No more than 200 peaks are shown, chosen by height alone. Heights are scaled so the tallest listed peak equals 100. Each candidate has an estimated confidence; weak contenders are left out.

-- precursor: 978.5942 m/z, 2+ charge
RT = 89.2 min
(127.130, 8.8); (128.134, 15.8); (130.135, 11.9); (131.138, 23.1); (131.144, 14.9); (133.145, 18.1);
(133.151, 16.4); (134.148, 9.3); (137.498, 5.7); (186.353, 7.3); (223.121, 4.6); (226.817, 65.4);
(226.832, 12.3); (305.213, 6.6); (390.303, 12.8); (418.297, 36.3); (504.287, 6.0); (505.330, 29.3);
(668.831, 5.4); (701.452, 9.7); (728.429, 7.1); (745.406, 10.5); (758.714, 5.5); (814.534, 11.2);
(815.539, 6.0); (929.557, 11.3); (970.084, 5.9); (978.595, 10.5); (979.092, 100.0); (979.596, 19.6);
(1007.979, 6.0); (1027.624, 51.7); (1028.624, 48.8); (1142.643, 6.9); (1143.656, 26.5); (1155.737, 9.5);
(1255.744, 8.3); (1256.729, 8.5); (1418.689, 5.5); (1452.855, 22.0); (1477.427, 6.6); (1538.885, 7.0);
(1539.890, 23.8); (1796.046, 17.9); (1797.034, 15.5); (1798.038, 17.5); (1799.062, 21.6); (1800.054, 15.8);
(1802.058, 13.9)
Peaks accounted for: 127.130: reporter ion | 128.134: reporter ion | 130.135: reporter ion | 131.138: reporter ion | 131.144: reporter ion | 133.145: reporter ion | 133.151: reporter ion | 134.148: reporter ion | 305.213: intact tag | 390.303: a_1 | 418.297: b_1 | 505.330: b_2 | 701.452: b_4 | 814.534: b_5 | 815.539: b_5 isotope | 929.557: b_6 | 970.084: precursor-NH3++ | 978.595: precursor++ | 1027.624: y_9 | 1028.624: y_9 isotope | 1142.643: y_10 | 1255.744: y_11 | 1538.885: y_14
ID: (+304.21)-LSPVLN(+0.98)GLQNLTLLR (strong, 85%); or another sequence or form (very weak, 15%)
Error: -0.1 ppm | Explained intensity: 45% | Cleavages seen: 5 of 14 | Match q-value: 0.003 | Measured neutral mass: 1955.174 Da

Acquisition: The digestion used trypsin. Tandem mass spectra were obtained on Orbitrap Fusion Lumos.